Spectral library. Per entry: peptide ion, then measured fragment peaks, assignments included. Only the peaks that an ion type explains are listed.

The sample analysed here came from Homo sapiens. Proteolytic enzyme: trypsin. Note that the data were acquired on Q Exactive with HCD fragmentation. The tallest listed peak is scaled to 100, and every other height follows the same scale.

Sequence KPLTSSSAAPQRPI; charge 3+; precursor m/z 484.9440
```text
101.072	3 <immonium Q>
112.087	9 <immonium R-NH3>
229.155	9 <y2>
257.160	4 <y4++>
297.174	3 <y5-NH3++>
305.687	39 <y5++>
312.193	5 <int. PLT>
321.230	3 <b3-H2O>
339.237	4 <b3>
382.217	16 <int. PQR>
385.257	5 <y3>
513.313	25 <y4>
610.366	100 <y5>
681.400	9 <y6>
683.371	18 <b7-H2O>
701.384	13 <b7>
754.407	10 <b8-H2O>
772.421	25 <b8>
```
Est. probability: 99%

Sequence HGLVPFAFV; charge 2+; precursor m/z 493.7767
```text
70.066	18 <immonium P>
72.081	20 <immonium V>
86.097	13 <immonium L/I>
110.072	12 <immonium H>
118.086	5 <y1>
120.081	100 <immonium F>
195.087	6 <b2>
265.155	13 <y2>
290.161	6 <b3-H2O>
308.171	11 <b3>
379.244	6 <a4>
407.240	22 <b4>
651.357	4 <b6>
722.397	4 <b7>
```
Est. probability: 99%

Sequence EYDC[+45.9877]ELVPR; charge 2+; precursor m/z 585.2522
```text
84.045	12 <immonium E-H2O>
86.097	23 <immonium L/I>
88.039	5 <immonium D>
102.055	18 <a1>
112.087	3 <immonium R-NH3>
136.075	66 <immonium Y>
158.092	4 <y1-NH3>
175.119	45 <y1>
237.035	19 <int. DC[+45.9877]-CO>
243.133	3 <int. EL>
251.052	4 <int. C[+45.9877]E-CO>
254.161	3 <y2-H2O>
255.145	34 <y2-NH3>
265.031	5 <int. DC[+45.9877]>
265.118	55 <a2>
272.171	100 <y2>
275.102	42 <b2-H2O>
279.046	20 <int. C[+45.9877]E>
279.096	4 <int. YD>
310.212	5 <int. LVP>
354.215	4 <y3-NH3>
371.239	39 <y3>
390.127	28 <b3-H2O>
392.131	4 <int. C[+45.9877]EL>
484.324	57 <y4>
595.355	10 <y5-H2O>
613.365	25 <y5>
762.361	32 <y6>
877.394	30 <y7>
```
Est. probability: 99%

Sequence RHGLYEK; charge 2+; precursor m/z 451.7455
```text
84.045	11 <immonium E-H2O>
84.081	100 <immonium K-NH3>
86.097	15 <immonium L/I>
101.108	6 <immonium K>
102.055	39 <immonium E>
110.072	16 <immonium H>
112.088	10 <immonium R-NH3>
129.102	91 <y1-H2O>
130.086	82 <y1-NH3>
136.076	96 <immonium Y>
147.113	76 <y1>
195.087	7 <int. HG>
232.640	13 <b4++>
258.144	38 <y2-H2O>
265.118	6 <int. YE-CO>
276.155	11 <y2>
277.141	7 <b2-NH3>
293.114	6 <int. YE>
294.167	9 <b2>
308.173	6 <int. HGL>
314.173	3 <b5++>
334.161	3 <b3-NH3>
351.188	21 <b3>
436.278	37 <a4>
439.214	3 <y3>
443.237	3 <p-NH3++>
447.246	7 <b4-NH3>
464.273	78 <b4>
599.341	45 <a5>
610.311	6 <b5-NH3>
627.335	36 <b5>
728.382	32 <a6>
756.378	19 <b6>
```
Est. probability: 98%

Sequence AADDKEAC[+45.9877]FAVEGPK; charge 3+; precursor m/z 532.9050
```text
115.087	47 <a2>
120.081	100 <immonium F>
127.086	6 <int. GP-CO>
129.102	69 <y1-H2O>
143.082	33 <b2>
143.118	6 <int. AV-CO>
147.113	9 <y1>
155.081	20 <int. GP>
171.112	6 <int. AV>
219.113	7 <int. FA>
226.155	9 <y2-H2O>
231.061	6 <int. DD>
240.134	6 <int. KE-H2O>
244.129	8 <int. DK>
244.166	35 <y2>
258.144	7 <int. KE>
283.177	5 <y3-H2O>
301.186	100 <y3>
412.219	25 <y4-H2O>
430.230	55 <y4>
488.198	9 <int. DDKE>
529.296	60 <y5>
600.336	66 <y6>
630.274	18 <b6>
701.308	20 <b7>
747.403	38 <y7>
896.401	28 <y8>
967.442	24 <y9>
1096.475	26 <y10>
```
Est. probability: 99%

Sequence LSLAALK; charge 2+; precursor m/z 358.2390
```text
60.045	2 <immonium S>
84.081	5 <immonium K-NH3>
86.097	100 <immonium L/I>
129.102	11 <y1-H2O>
130.086	6 <y1-NH3>
143.082	2 <int. AA>
147.113	16 <y1>
157.134	4 <int. LA-CO>
173.128	21 <a2>
183.113	2 <b2-H2O>
185.128	8 <int. LA>
201.123	16 <b2>
242.187	2 <y2-H2O>
254.151	3 <int. SLA-H2O>
256.165	12 <int. LAA>
260.196	13 <y2>
272.160	15 <int. SLA>
331.233	9 <y3>
343.197	12 <int. SLAA>
402.270	11 <y4>
515.355	7 <y5>
602.386	14 <y6>
```
Est. probability: 99%